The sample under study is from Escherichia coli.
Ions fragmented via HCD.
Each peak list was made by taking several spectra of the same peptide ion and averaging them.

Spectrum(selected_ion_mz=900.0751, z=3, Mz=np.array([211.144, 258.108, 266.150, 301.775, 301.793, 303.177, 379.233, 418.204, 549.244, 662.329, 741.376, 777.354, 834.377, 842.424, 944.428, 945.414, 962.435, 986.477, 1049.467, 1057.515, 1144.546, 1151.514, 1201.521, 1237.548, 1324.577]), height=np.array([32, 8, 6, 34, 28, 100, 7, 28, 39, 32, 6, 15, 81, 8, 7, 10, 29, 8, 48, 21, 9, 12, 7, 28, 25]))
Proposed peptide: LPPASSTTTSGASN[+0.9840]TSSTSQGDIMDQR - 0.90
PTMs: deamidation on N14 | Calculated monoisotopic mass: 2697.2035 Da | Share of listed intensity explained: 78% | Bond coverage: 12 of 26
Identified fragments: 211.144: b2; 266.150: int PPA; 303.177: y2; 379.233: b4; 418.204: y3; 549.244: y4; 662.329: y5; 777.354: y6; 834.377: y7; 944.428: y8-H2O; 945.414: y8-NH3; 962.435: y8; 1049.467: y9; 1237.548: y11; 1324.577: y12